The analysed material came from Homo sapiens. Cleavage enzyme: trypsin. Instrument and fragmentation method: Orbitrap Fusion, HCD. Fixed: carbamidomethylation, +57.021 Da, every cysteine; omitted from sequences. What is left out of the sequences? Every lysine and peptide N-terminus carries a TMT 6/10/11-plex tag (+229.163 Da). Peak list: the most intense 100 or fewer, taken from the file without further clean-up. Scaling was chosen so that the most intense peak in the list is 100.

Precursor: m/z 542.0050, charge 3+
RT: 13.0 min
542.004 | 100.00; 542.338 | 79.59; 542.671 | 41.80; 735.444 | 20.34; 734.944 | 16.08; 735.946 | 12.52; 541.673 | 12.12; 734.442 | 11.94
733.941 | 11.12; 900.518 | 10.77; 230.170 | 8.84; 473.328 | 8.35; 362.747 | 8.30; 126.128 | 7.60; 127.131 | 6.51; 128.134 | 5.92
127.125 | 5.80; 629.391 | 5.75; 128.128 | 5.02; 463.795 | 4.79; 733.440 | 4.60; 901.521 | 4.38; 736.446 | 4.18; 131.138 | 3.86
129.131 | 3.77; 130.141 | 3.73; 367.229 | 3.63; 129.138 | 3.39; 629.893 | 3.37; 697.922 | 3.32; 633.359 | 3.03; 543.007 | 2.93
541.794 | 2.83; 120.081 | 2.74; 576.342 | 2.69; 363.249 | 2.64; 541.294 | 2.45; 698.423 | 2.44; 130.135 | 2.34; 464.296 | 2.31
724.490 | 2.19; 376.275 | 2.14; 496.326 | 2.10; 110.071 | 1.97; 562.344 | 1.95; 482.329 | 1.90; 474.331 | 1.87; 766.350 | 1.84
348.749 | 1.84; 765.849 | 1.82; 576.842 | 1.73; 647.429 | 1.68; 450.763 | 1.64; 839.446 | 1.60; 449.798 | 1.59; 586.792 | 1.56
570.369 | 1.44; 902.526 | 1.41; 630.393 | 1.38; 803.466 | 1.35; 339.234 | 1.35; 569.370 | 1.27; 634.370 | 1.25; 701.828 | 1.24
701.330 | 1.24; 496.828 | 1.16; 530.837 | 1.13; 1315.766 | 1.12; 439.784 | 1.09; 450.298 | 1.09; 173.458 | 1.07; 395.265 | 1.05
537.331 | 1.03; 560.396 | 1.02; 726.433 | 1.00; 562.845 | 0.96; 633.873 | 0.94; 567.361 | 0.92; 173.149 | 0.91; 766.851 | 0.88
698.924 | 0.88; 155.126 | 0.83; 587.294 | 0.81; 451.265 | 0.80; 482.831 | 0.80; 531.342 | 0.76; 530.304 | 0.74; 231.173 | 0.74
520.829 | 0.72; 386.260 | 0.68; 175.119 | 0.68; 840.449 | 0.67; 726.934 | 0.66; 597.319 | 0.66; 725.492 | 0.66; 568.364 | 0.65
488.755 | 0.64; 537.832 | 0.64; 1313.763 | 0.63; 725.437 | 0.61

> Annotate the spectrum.
542.004 prec^3+; 542.338 prec^3+ isotope; 542.671 prec^3+ 2nd isotope; 900.518 y6; 230.170 tag ion; 473.328 y2; 362.747 b2^2+; 126.128 reporter ion; 127.131 reporter ion; 128.134 reporter ion; 127.125 reporter ion; 629.391 y7^2+; 128.128 reporter ion; 901.521 y6 isotope; 131.138 reporter ion; 129.131 reporter ion; 130.141 reporter ion; 367.229 b1; 129.138 reporter ion; 629.893 y7^2+ isotope; 633.359 y3; 543.007 prec^3+ 3rd isotope; 576.342 b6^2+; 363.249 b2^2+ isotope; 130.135 reporter ion; 724.490 b2; 376.275 y1; 496.326 b5^2+; 110.071 immonium H; 474.331 y2 isotope; 576.842 b6^2+ isotope; 450.763 y6^2+; 902.526 y6 2nd isotope; 630.393 y7^2+ 2nd isotope; 803.466 y5; 339.234 a1; 496.828 b5^2+ isotope; 439.784 b4^2+; 451.265 y6^2+ isotope; 231.173 tag ion isotope; 725.492 b2 isotope

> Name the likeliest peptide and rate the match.
HKPGLCPK (99%)
Apparently also in the isolation window: THELEHSAIK [z=3] - 560.396 y3; 597.319 b3; 647.429 y4; 839.446 b5